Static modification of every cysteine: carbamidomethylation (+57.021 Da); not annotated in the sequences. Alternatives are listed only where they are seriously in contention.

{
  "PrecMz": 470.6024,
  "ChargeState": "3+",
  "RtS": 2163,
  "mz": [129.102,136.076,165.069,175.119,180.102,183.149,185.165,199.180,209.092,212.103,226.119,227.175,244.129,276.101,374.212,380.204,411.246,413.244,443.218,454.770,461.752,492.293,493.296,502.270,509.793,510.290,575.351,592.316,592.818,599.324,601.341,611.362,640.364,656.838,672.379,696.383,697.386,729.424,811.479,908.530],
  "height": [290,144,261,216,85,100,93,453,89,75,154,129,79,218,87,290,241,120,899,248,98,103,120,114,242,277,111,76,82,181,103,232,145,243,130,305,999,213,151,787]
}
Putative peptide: LLM(ox)QPLSSIHVR
Confidence: 99%
Modified residues: oxidation on M3 | Chemical formula: C62H108N18O17S | Calculated mass: 1408.7861 Da | Intensity explained: 39% | Backbone bonds with an ion: 7 of 11 | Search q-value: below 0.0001 | Source protein: Telomere-associated protein RIF1 (RIF1, Q5UIP0) | Precursor neutral mass: 1408.785 Da
Fragment ions:
mz,ion
175.119,y1
199.180,a2
227.175,b2
374.212,b3
411.246,y3
454.770,y8^2
502.270,b4
509.793,y9-18^2
510.290,y9-17^2
592.316,y10^2
592.818,y10^2 isotope
599.324,b5
611.362,y5
811.479,y7
908.530,y8

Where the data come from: Organism: Homo sapiens. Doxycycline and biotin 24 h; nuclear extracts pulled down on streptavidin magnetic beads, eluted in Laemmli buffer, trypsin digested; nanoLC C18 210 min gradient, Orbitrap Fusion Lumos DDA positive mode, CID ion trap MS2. The peptides result from digestion with trypsin. Acquired on Orbitrap Fusion Lumos with HCD.